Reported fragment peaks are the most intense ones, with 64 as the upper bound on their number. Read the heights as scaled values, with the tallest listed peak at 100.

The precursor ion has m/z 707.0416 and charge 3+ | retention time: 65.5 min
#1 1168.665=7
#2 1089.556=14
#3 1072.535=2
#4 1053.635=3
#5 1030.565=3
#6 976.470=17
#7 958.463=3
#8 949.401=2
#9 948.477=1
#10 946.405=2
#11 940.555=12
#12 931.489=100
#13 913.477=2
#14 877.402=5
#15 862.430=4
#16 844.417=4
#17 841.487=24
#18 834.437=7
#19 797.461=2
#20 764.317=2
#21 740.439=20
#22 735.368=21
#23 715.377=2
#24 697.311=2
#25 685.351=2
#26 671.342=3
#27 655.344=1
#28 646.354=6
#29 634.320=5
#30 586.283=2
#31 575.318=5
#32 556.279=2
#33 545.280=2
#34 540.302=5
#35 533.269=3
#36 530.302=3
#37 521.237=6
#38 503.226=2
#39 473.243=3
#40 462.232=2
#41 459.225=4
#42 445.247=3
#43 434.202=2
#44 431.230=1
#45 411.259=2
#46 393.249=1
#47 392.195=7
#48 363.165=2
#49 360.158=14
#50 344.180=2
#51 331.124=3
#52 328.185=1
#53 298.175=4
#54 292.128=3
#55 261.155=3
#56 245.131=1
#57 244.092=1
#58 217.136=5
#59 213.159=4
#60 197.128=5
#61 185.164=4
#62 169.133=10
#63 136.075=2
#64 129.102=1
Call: IVYQAASENLVPVTLEMGGK
How sure: near certain, 99%
Lower-ranked matches: none close
Theoretical neutral mass: 2118.1031 Da
Intensity explained: 68%
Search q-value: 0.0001
Observed mass: 2118.103 Da
Labelled peaks:
y1-18: 129.102
Imm-Y: 136.075
internal-VP-28: 169.133
a2: 185.164
internal-VP: 197.128
b2: 213.159
internal-EN: 244.092
y3: 261.155
internal-YQ: 292.128
internal-PVT: 298.175
internal-SEN: 331.124
internal-TLE: 344.180
internal-YQA: 363.165
y4: 392.195
internal-PVTL: 411.259
internal-YQAA: 434.202
internal-VYQA: 462.232
y5-18: 503.226
y5: 521.237
internal-PVTLE: 540.302
b5: 575.318
y6: 634.320
b6: 646.354
internal-PVTLEM: 671.342
y13-17^2: 685.351
b7-18: 715.377
y7: 735.368
y8: 834.437
b8-18: 844.417
b8: 862.430
y9-18: 913.477
y9: 931.489
a9: 948.477
b9-18: 958.463
b9: 976.470
y10: 1030.565
b10-17: 1072.535
b10: 1089.556

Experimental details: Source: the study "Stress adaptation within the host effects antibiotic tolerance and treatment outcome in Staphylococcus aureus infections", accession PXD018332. Organism: Staphylococcus aureus. Conditions of this sample: extract: insoluble protein fraction, trypsin digest. Peptides were produced with trypsin as the protease. The spectra were recorded on Q Exactive.